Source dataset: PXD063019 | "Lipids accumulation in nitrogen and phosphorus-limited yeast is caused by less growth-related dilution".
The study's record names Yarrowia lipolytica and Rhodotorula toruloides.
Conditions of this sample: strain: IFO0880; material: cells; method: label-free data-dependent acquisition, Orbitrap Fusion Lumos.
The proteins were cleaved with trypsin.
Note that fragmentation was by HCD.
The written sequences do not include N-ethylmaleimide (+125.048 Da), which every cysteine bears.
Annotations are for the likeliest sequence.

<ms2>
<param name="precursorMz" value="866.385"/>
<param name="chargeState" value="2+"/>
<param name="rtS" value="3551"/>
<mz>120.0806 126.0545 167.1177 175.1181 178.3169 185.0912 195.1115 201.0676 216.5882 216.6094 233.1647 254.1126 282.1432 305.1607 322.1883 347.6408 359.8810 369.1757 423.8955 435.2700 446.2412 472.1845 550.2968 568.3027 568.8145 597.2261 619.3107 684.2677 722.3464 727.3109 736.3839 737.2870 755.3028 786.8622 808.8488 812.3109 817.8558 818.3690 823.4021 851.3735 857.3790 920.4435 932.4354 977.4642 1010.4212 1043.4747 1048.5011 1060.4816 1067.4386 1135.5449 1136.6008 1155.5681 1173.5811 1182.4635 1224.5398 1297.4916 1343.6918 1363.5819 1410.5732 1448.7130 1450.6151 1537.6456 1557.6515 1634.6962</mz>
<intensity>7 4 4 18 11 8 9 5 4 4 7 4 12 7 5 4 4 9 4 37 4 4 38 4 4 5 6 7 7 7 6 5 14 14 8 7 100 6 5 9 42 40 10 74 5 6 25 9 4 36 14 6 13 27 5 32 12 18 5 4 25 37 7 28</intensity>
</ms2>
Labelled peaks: 175.1181 [y1 +R], 322.1883 [y2 +F], 435.2700 [y3 +L], 550.2968 [y4 +D], 722.3464 [y6 +GD], 823.4021 [y7 +T], 920.4435 [y8 +P], 977.4642 [y9 +G], 1048.5011 [y10 +A], 1135.5449 [y11 +S], 1363.5819 [y12 +C], 1450.6151 [y13 +S], 1537.6456 [y14 +S], 1634.6962 [y15 +P], 817.8558 [y15++], 195.1115 [b2 +PP], 282.1432 [b3 +S], 369.1757 [b4 +S], 597.2261 [b5 +C], 684.2677 [b6 +S], 755.3028 [b7 +A], 812.3109 [b8 +G], 1010.4212 [b10 +PT], 1067.4386 [b11 +G], 1182.4635 [b12 +D], 1297.4916 [b13 +D], 1410.5732 [b14 +L], 1557.6515 [b15 +F], 305.1607 [y2-NH3], 808.8488 [y15-H2O++], 737.2870 [b7-H2O], 167.1177 [a2], 857.3790 [parent-H2O++], 185.0912 [PS internal], 120.0806 [immonium F]
Interpretation: PPSSCSAGPTGDDLFR (confidence 0.99)
Modifications: only the fixed ones
Formula: C73H110N20O27S
Monoisotopic mass: 1730.7570 Da
Matched intensity: 79%
Order not fixed by the main ion series: none